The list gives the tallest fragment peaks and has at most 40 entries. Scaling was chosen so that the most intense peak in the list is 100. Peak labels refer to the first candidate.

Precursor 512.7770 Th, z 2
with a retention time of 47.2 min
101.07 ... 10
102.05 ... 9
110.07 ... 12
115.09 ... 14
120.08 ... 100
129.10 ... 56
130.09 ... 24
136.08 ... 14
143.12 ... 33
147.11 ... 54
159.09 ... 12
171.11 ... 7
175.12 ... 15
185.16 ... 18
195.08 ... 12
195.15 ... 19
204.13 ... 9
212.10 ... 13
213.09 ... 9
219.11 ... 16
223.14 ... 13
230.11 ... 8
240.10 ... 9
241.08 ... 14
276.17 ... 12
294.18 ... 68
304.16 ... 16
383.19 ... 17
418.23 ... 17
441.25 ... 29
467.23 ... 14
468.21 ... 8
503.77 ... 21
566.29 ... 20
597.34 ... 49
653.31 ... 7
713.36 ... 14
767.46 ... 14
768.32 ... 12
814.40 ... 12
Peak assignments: 147.11 is y1 +K; 294.18 is y2 +F; 441.25 is y3 +F; 597.34 is y5 +GV; 129.10 is y1-H2O; 130.09 is y1-NH3; 276.17 is y2-H2O; 240.10 is b2-H2O; 241.08 is b2-NH3; 467.23 is b5-H2O; 468.21 is b5-NH3; 566.29 is b6-H2O; 713.36 is b7-H2O; 101.07 is a1; 230.11 is a2; 503.77 is precursor-H2O++; 143.12 is int. GI-CO; 171.11 is int. GI; 304.16 is int. GVF; 102.05 is immonium E; 120.08 is immonium F
Putative peptide: QEGIGVFFK
Estimated confidence: 99%
Other possibilities: nothing close
Modified residues: none
Elemental formula: C49H73N11O13
Calculated mass: 1023.5389 Da
Mass error: +0.5 ppm
Backbone bonds with an ion: 4 of 8
Organism: Mus musculus

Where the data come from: The sample under study is from Mus musculus. Conditions of this sample: material: primary hepatocytes; genotype: overexpression of human CHCHD2 (adenovirus); extract: co-immunoprecipitation eluate. Proteins were subjected to digestion with trypsin. Spectra from Q Exactive HF.